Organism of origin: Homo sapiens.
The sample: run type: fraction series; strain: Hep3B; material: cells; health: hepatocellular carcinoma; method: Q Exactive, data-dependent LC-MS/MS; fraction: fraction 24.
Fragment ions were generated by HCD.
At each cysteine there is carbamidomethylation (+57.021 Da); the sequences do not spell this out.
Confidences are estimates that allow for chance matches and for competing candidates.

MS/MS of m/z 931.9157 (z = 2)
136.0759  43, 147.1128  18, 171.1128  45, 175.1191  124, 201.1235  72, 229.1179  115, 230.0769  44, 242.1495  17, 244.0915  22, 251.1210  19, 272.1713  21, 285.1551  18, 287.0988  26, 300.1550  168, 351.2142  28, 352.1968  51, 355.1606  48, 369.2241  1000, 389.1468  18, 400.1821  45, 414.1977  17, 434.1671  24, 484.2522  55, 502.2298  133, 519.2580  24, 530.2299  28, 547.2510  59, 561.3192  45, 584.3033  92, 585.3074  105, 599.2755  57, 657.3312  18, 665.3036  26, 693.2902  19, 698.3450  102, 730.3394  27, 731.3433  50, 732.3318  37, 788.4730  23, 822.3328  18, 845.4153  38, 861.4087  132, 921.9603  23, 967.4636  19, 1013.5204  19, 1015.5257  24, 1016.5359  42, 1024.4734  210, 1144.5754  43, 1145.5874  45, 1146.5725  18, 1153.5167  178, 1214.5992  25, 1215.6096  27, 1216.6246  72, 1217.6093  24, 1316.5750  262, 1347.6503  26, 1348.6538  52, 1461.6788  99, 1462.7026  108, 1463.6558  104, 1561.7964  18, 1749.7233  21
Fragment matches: 136.0759 [imm. Y], 171.1128 [b2], 175.1191 [y1], 230.0769 [int. NN[Deamidated]], 272.1713 [y2], 285.1551 [b3], 287.0988 [int. GNN[Deamidated]], 351.2142 [y3-H2O], 352.1968 [y3-NH3], 369.2241 [y3], 400.1821 [b4], 434.1671 [int. GNN[Deamidated]F], 484.2522 [y4], 519.2580 [a5], 530.2299 [b5-NH3], 547.2510 [b5], 599.2755 [y5], 693.2902 [b6-NH3], 698.3450 [y6], 732.3318 [y11^2], 822.3328 [b7-NH3], 861.4087 [y7], 1024.4734 [y8], 1153.5167 [y9], 1316.5750 [y10], 1463.6558 [y11], 1749.7233 [y14]
Candidates, best first:
#1 LGNN[Deamidated]FYEYYVDDPPR: probable, 85%
#2 LGN[Deamidated]NFYEYYVDDPPR: outside chance, 15%
Mods: deamidation on N4; Monoisotopic mass: 1861.8159 Da; Intensity explained: 61%; Source protein: GTP cyclohydrolase 1 feedback regulatory protein (GCHFR, P30047); Protein positions: 40-54; Stretches of unproven order: none